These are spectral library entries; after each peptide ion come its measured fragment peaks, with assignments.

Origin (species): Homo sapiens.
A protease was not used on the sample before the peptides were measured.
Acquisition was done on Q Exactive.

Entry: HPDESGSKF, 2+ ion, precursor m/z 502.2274
120.078|1483(imm(F)) 124.227|768 129.102|7012 133.086|511 149.045|1206 166.087|939(y1) 167.055|3311 185.093|395
198.125|327 211.709|322 214.794|365 216.133|768 234.135|899 235.119|3494(b2) 239.096|1216 281.050|914
294.182|554(y2) 299.061|10000 332.135|810(b3-H2O) 344.977|2366 359.030|1957 370.193|502 415.036|3481 428.693|575
433.701|548(y8^2+) 484.222|464 496.908|1902 623.241|923(b6) 624.253|392 630.358|756 654.305|838(y6) 664.259|558
674.254|952 682.286|762 692.261|2981(b7-H2O) 710.279|3018(b7) 733.375|674 769.334|791(y7) 838.380|768(b8) 861.057|543
866.385|5664(y8) 934.304|710 985.436|1958
Match probability: 99%

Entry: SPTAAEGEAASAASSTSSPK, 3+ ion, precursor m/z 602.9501
120.079|1572 129.102|1409(y1-H2O) 130.016|528 134.038|684 136.061|732 136.076|679 137.719|569 152.057|616
154.491|656 159.076|1234(internal AS) 166.053|1649 182.082|720 185.092|624(b2) 196.059|676 212.103|1359 244.165|1940(y2)
418.224|973(y4) 428.219|1362(b5) 443.198|870 477.705|955 478.217|800 489.192|1968 490.186|1152 513.227|1144
518.080|901 519.280|848(y5) 557.253|1791(b6) 606.309|2827(y6) 693.340|9116(y7) 728.364|991 743.315|4192(b8) 764.378|10000(y8)
766.379|139 813.377|833 814.358|6475(b9) 817.381|947 835.413|1915(y9) 867.382|1061(b10-H2O) 885.393|1400(b10) 886.412|1100
922.445|5049(y10) 954.413|2830(b11-H2O)
Match probability: 98%

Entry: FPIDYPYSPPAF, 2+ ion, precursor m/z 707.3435
120.077|1498 126.055|176 133.086|468 136.076|667(imm(Y)) 141.102|431(internal PA-CO) 157.097|226(internal SP-CO) 166.086|984(y1) 169.097|1261(internal PA)
183.149|374(internal PI-CO) 185.092|391(internal SP) 195.113|622(internal PP) 211.144|289(internal PI) 217.134|183(a2) 233.129|246(internal YP-CO) 237.124|400(y2) 238.155|214
245.129|390(b2) 261.123|515(internal YP) 266.150|1595(internal PPA) 284.161|378 313.122|223 314.149|170 326.171|1737(internal PID) 330.144|692(internal PYS-H2O)
334.176|3279(y3) 348.156|580(internal PYS) 353.182|377(internal SPPA) 376.151|176(internal DYP) 426.166|210 427.234|183 431.229|10000(y4) 455.229|170(b4-H2O)
461.239|723 467.228|215 473.239|1076(b4) 477.213|249 489.235|1197(internal PIDY) 493.208|177 515.252|181 517.753|206
518.262|504(y5) 542.261|443(internal PYSPP) 591.286|259 608.309|1605(a5) 636.303|2429(b5) 687.353|356 705.335|453 733.351|576(b6)
774.387|203 778.375|193(y7) 802.372|395 820.384|355 829.447|368 836.379|215 859.397|199 868.426|333(a7)
896.424|779(b7) 897.413|243 937.443|340 955.454|409(a8) 965.441|7480(b8-H2O) 983.448|3127(b8) 989.439|303 1080.502|170(b9)
Match probability: 99%

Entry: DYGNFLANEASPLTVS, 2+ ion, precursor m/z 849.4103
120.079|859(imm(F)) 173.129|2465(internal TV-CO) 183.149|2175(internal PL-CO) 201.123|2656(internal TV) 205.119|2194(y2) 211.144|3503(internal PL) 215.139|734(internal LT) 251.103|2537(a2)
279.098|1208(b2) 294.181|10000(internal PLT-H2O) 306.167|600(y3) 310.213|1188 312.191|2842(internal PLT) 315.130|625(internal ANE) 336.119|618(b3) 381.213|2098
393.249|1331 399.224|666(internal SPLT) 402.163|720(internal NEAS) 411.261|1054(internal PLTV) 450.162|1765(b4) 480.286|836 490.230|782 498.294|1542(y5-H2O)
516.302|4382(y5) 552.211|807 569.242|687 580.207|1379(b5-NH3) 586.283|606 597.233|4470(b5) 603.321|981 647.286|657
665.291|1335 669.263|720 682.318|599(a6) 693.290|2152(b6-NH3) 710.314|3201(b6) 719.357|721 746.324|643 764.326|2505(b7-NH3)
766.375|776 781.349|2153(b7) 878.368|733(b8-NH3) 903.474|1483 925.464|960 981.461|1274 990.385|670 1007.414|2275(b9-NH3)
1024.438|3074(b9) 1031.535|1450 1061.421|640 1077.445|1735 1095.476|2406(b10) 1137.491|574 1144.630|3928 1147.474|1089
1148.466|1293 1164.499|3503(b11-H2O) 1165.483|4688(b11-NH3) 1182.507|3806(b11) 1183.495|1779 1243.688|2035 1453.833|1194 1476.680|667
Match probability: 99%